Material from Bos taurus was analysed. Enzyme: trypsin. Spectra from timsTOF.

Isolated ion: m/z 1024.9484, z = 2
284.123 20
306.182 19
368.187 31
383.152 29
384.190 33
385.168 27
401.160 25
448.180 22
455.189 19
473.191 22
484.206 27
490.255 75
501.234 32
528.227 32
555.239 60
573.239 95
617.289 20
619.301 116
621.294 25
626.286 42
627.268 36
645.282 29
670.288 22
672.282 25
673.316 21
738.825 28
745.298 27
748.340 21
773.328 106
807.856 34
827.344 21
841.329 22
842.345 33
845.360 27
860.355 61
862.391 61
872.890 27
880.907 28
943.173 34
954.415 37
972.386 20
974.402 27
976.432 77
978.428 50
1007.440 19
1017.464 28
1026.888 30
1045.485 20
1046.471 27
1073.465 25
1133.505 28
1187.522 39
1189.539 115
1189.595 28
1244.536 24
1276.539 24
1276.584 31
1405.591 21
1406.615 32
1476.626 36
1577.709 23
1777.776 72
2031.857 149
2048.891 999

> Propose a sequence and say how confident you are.
1) AAEEATAESGGVNGGEEQGTGK (almost certain)

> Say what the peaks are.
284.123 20 n/a
306.182 19 n/a
368.187 31 n/a
383.152 29 b4-H2O
384.190 33 n/a
385.168 27 n/a
401.160 25 b4
448.180 22 n/a
455.189 19 n/a
473.191 22 n/a
484.206 27 n/a
490.255 75 y5
501.234 32 n/a
528.227 32 n/a
555.239 60 b6-H2O
573.239 95 n/a
617.289 20 n/a
619.301 116 y6
621.294 25 n/a
626.286 42 b7-H2O
627.268 36 n/a
645.282 29 n/a
670.288 22 n/a
672.282 25 n/a
673.316 21 n/a
738.825 28 y16^2
745.298 27 n/a
748.340 21 y7
773.328 106 b8
807.856 34 n/a
827.344 21 n/a
841.329 22 n/a
842.345 33 b9-H2O
845.360 27 y9-NH3
860.355 61 b9
862.391 61 y9
872.890 27 n/a
880.907 28 n/a
943.173 34 n/a
954.415 37 n/a
972.386 20 n/a
974.402 27 b11
976.432 77 y10
978.428 50 n/a
1007.440 19 n/a
1017.464 28 n/a
1026.888 30 n/a
1045.485 20 n/a
1046.471 27 n/a
1073.465 25 b12
1133.505 28 n/a
1187.522 39 b13
1189.539 115 y13
1189.595 28 n/a
1244.536 24 b14
1276.539 24 n/a
1276.584 31 y14
1405.591 21 y15
1406.615 32 n/a
1476.626 36 n/a
1577.709 23 y17
1777.776 72 y19
2031.857 149 n/a
2048.891 999 p

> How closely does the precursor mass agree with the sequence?
Referenced to the computed m/z of 1024.9538, the error is -5.3 ppm.

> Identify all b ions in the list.
b4, b8, b9, b11, b12, b13 and b14.

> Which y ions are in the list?
y5, y6, y7, y9, y10, y13, y14, y15, y16, y17 and y19.